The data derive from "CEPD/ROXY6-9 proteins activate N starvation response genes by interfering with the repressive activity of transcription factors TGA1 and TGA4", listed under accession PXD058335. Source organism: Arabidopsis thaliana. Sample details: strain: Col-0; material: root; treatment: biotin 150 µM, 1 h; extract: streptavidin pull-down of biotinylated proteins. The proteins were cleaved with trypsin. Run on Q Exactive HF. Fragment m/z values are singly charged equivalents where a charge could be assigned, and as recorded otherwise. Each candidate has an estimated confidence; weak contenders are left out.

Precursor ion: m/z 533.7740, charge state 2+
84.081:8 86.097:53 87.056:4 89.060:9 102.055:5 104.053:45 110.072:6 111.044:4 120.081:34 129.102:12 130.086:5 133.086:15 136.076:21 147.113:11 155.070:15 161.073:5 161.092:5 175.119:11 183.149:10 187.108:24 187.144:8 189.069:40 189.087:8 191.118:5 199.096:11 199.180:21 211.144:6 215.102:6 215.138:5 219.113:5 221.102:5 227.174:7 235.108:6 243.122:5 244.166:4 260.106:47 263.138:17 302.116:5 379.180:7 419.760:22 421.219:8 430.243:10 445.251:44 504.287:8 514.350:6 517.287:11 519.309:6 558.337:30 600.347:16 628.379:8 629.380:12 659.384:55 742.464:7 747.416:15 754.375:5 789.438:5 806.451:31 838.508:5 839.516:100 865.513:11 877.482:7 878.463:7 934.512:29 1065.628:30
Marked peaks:
175.12	y1+
430.24	y4+
600.35	y6+
747.42	y7+
878.46	y8+
189.09	b2+
302.12	b3-H2O+
161.09	a2+
86.10	imm L/I
104.05	imm M
120.08	imm F
Top candidate: TSMFGLAPSR
Estimated confidence: highly likely, 90%
Mods: none; Calculated mass: 1065.5277 Da; Mass error: +5.4 ppm; Backbone bonds with an ion: 5 of 9; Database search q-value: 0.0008; Precursor neutral mass: 1065.533 Da